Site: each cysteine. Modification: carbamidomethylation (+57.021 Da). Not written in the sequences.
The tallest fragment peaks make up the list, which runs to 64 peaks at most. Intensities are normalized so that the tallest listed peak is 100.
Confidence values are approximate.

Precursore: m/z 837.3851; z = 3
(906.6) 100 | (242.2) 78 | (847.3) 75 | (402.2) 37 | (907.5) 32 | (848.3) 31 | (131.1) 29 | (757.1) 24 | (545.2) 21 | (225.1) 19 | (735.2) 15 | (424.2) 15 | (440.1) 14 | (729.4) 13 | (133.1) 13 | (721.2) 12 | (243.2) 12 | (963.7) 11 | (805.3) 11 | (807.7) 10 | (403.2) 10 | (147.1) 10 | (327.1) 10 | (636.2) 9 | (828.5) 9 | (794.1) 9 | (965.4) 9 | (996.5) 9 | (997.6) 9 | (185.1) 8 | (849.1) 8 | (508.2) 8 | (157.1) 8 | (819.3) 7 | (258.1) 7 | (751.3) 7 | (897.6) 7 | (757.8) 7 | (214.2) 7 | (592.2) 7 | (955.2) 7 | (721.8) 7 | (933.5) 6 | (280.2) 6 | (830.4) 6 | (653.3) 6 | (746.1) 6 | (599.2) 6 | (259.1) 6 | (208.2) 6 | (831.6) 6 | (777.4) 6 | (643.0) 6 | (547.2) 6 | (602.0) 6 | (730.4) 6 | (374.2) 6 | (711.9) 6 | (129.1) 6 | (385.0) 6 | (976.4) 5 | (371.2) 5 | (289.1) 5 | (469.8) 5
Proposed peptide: LQCPSLPCLHQVTEPGTCCPR
Certainty: 90%
Alternative assignments: none found
PTMs: only the fixed ones
Chemical formula: C103H168N32O33S4
Theoretical neutral mass: 2509.1334 Da
Precursor mass error: +0.0 ppm
Explained intensity: 51%
Bond coverage: 7 of 20
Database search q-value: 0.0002
Protein: Kielin/chordin-like protein (Kcp, Q3U492)
Measured neutral mass: 2509.133 Da
Stretches of unproven order: L1-Q2, P4-L6, P7-L9, H10-T13, P15-T17, C18-R21
Assignments: 906.6 [y15++], 242.2 [b2], 847.3 [y7], 402.2 [b3], 848.3 [y7 iso1], 757.1 [y19+++], 225.1 [b2-NH3], 424.2 [y7++], 721.2 [y12++], 403.2 [b3 iso1], 157.1 [y1-H2O], 214.2 [a2], 592.2 [y4], 830.4 [y7-NH3], 374.2 [a3], 385.0 [b3-NH3], 976.4 [y8]

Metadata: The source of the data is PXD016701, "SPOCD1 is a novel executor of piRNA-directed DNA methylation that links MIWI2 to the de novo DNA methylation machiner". Organism of origin: Mus musculus. The sample: material: foetal testis; time: embryonic day 16.5; genotype: wild type; treatment: benzonase; extract: anti-HA immunoprecipitation. The enzyme used for digestion was trypsin. Setup: Orbitrap Fusion Lumos, HCD. Low-resolution MS/MS; allow 0.5 m/z on fragment masses.